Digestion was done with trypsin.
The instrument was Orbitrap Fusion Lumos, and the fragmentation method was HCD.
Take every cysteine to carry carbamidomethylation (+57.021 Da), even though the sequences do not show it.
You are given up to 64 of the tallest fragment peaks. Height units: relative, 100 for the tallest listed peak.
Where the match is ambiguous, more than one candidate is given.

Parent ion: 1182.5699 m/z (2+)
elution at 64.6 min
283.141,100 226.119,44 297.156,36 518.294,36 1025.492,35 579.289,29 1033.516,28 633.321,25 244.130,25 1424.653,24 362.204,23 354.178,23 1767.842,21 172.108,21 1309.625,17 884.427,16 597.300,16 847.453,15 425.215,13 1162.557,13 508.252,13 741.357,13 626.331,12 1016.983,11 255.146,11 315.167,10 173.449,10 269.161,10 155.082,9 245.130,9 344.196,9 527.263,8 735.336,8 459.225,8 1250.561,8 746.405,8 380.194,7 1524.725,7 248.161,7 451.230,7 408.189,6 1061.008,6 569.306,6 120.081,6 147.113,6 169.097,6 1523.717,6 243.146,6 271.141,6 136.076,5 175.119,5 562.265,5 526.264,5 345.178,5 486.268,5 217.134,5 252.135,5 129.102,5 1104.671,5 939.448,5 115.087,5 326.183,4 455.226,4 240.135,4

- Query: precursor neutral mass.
  2363.125 Da, where the mass equals 2 times (m/z − 1.00728).

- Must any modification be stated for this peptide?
  No, there is none to report.

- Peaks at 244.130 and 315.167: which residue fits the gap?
  Measured gap 71.037 versus residue mass 71.037: a match to alanine (A).

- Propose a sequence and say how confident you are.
  AATAPGQPFVDFEGETIDGVNTK
Chance of being right: 99%

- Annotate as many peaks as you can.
  115.087	a2
120.081	imm F
129.102	y1-H2O
147.113	y1
155.082	int PG
169.097	int AP
217.134	int PF-CO
226.119	b3-H2O
244.130	b3
245.130	int PF
248.161	y2
271.141	int GVN
283.141	int PGQ
297.156	b4-H2O
315.167	b4
344.196	y3-H2O
345.178	y3-NH3
354.178	int APGQ
362.204	y3
380.194	int PGQP
451.230	b6-H2O
459.225	int PFVD
518.294	y5
527.263	int PGQPF
569.306	a7
579.289	b7-H2O
597.300	b7
626.331	int PGQPFV
633.321	y6
735.336	int PFVDFE
746.405	y7
847.453	y8
884.427	y16²⁺
939.448	y17-H2O²⁺
1016.983	y19-NH3²⁺
1025.492	y19²⁺
1033.516	y10
1061.008	y20²⁺
1162.557	y11
1309.625	y12
1424.653	y13
1523.717	y14
1524.725	y14 isotope
1767.842	y16

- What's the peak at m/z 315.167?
  m/z 315.167 is due to b4, that is, the first 4 residues (AATA), charge 1+.

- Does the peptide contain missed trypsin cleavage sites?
  No, none.